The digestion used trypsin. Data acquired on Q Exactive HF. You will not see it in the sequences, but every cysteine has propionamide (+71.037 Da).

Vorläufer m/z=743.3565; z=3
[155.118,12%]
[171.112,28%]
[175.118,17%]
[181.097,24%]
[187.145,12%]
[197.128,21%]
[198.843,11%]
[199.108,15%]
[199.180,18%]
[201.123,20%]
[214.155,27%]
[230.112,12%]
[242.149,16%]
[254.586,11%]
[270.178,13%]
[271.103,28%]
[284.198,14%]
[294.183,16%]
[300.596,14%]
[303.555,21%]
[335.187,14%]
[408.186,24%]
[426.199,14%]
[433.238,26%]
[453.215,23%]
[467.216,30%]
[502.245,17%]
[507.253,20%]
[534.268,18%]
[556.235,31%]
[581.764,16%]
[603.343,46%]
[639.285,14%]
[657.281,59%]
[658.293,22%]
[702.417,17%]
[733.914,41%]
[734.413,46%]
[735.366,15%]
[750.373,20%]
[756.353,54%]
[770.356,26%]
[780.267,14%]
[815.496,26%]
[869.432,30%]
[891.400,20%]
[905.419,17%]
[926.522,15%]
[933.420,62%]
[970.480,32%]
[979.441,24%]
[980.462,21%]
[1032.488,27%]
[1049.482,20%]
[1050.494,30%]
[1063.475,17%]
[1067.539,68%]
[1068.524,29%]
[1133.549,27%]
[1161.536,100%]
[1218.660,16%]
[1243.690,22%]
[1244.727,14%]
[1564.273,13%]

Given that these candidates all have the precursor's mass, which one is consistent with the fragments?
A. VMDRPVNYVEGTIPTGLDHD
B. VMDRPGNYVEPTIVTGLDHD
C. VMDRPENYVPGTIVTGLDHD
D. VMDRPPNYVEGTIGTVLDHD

Result: B, VMDRPGNYVEPTIVTGLDHD. Matching the b and y ions to the spectrum gives 4 for A, 14 for B, 7 for C and 5 for D.

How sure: 0.99
Peak labels:
271.103: y2
556.235: y5
657.281: y6
756.353: y7
869.432: y8
970.480: y9
1067.539: y10
534.268: y10++
502.245: b4
770.356: b7
933.420: b8
467.216: b8++
1032.488: b9
1161.536: b10
639.285: b6-NH3